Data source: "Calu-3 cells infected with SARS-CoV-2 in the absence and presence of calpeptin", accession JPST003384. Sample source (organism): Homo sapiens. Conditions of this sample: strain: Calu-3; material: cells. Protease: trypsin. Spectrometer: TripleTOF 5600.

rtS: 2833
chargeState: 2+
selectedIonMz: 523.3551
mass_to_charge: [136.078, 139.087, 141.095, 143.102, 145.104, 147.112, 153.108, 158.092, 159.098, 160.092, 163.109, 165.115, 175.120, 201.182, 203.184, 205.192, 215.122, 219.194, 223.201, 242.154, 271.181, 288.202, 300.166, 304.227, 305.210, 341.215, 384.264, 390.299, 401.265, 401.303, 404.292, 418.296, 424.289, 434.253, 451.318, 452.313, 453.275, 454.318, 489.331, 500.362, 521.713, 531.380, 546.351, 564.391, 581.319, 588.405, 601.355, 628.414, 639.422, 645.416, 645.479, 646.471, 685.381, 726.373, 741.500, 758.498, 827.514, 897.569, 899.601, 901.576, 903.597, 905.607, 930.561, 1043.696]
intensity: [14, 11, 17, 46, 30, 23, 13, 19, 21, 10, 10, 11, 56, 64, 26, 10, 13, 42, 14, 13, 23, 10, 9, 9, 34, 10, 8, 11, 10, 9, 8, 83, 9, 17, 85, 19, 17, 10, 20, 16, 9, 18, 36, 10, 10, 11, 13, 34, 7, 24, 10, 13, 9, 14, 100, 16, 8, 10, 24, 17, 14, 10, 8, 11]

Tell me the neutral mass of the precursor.
Taking the proton mass 1.00728 off the m/z and then multiplying by 2 gives 1044.696 Da.

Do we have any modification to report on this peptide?
Reportable modification: yes; an iTRAQ 8-plex tag on the N-terminus.

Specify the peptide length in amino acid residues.
Number of residues: 7.

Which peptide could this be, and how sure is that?
(+304.21)-LGAVILR (probable)

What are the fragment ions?
158.092	y1-17
175.120	y1
271.181	y2-17
288.202	y2
305.210	intact tag
341.215	int. GAVI
384.264	y3-17
390.299	a1
418.296	b1
500.362	y4
546.351	b3
628.414	y6
645.416	b4
758.498	b5